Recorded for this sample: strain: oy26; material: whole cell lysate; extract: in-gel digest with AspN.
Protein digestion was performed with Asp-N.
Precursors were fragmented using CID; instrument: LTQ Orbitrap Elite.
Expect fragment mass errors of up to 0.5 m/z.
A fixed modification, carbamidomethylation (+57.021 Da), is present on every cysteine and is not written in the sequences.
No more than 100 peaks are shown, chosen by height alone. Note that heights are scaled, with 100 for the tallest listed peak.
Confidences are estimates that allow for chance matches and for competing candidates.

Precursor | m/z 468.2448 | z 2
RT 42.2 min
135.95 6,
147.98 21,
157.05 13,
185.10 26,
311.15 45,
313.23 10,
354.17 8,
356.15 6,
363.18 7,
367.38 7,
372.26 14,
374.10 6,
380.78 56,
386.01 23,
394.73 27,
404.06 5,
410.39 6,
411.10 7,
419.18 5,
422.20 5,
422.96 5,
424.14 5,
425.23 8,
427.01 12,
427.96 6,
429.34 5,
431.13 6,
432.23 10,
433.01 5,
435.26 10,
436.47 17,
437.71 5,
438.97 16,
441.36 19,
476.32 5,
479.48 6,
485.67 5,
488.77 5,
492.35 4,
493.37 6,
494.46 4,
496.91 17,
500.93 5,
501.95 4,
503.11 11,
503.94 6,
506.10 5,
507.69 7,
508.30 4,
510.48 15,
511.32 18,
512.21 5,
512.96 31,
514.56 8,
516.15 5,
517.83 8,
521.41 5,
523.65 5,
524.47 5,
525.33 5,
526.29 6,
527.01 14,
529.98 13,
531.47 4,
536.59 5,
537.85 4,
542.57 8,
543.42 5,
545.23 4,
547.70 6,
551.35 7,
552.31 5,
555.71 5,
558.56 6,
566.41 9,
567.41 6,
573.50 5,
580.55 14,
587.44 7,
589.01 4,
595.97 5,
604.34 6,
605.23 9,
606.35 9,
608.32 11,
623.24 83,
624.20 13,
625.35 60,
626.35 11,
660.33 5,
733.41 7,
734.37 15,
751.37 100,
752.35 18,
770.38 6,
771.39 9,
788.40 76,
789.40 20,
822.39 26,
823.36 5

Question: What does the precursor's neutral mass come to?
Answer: Evaluating 2 × (m/z − 1.00728) gives 934.475 Da.

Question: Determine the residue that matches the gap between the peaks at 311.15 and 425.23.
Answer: Measured gap 114.08 versus residue mass 114.04: a match to asparagine (N).

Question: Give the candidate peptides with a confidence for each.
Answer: LAKPTNYE, secure

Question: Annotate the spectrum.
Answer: 751.37 y6, 623.24 y5, 788.40 b7, 625.35 b6, 311.15 y2, 394.73 b7++, 185.10 b2, 822.39 y7, 147.98 y1, 789.40 b7 13C, 511.32 b5, 752.35 y6 13C, 734.37 y6-NH3, 157.05 a2, 624.20 y5 13C, 626.35 b6 13C, 608.32 b6-NH3, 313.23 b3, 771.39 b7-NH3, 605.23 y5-H2O, 425.23 y3, 733.41 y6-H2O, 526.29 y4, 493.37 b5-H2O, 770.38 b7-H2O, 512.21 b5 13C, 823.36 y7 13C